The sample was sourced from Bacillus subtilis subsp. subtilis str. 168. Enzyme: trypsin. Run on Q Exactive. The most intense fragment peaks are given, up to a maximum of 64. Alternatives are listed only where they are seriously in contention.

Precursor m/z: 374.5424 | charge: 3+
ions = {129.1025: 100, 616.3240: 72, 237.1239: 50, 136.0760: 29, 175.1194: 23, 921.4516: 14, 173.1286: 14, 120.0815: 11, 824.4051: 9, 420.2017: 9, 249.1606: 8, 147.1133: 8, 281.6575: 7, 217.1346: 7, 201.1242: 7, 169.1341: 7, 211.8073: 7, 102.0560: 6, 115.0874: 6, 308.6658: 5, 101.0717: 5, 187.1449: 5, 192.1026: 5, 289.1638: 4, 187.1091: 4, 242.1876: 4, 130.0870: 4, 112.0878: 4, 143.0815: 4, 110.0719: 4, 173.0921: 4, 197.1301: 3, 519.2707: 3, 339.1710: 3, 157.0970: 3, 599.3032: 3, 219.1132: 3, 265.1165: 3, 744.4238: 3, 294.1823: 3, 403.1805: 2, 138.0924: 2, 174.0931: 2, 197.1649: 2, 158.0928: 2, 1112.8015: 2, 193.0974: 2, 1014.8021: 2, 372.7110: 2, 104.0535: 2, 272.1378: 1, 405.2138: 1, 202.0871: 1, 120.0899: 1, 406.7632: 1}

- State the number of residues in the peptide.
  9 residues in total.

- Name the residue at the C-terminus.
  Arginine (R).

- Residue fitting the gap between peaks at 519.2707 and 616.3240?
  The spacing of 97.0533 matches proline (P), whose residue mass is 97.0528.

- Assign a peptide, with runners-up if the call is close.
  TYIKPVMNR
Estimated confidence: 0.99

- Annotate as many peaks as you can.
  104.0535 immonium M, 112.0878 immonium R-NH3, 136.0760 immonium Y, 158.0928 y1-NH3, 169.1341 internal-PV-CO, 175.1194 y1, 197.1301 internal-PV, 237.1239 a2, 242.1876 internal-IK, 265.1165 b2, 272.1378 y2-NH3, 289.1638 y2, 308.6658 y5²⁺, 372.7110 y6²⁺, 403.1805 y3-NH3, 420.2017 y3, 519.2707 y4, 599.3032 y5-NH3, 616.3240 y5, 744.4238 y6

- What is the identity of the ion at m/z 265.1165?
  m/z 265.1165 represents b2, namely the first 2 residues (TY), charge 1+.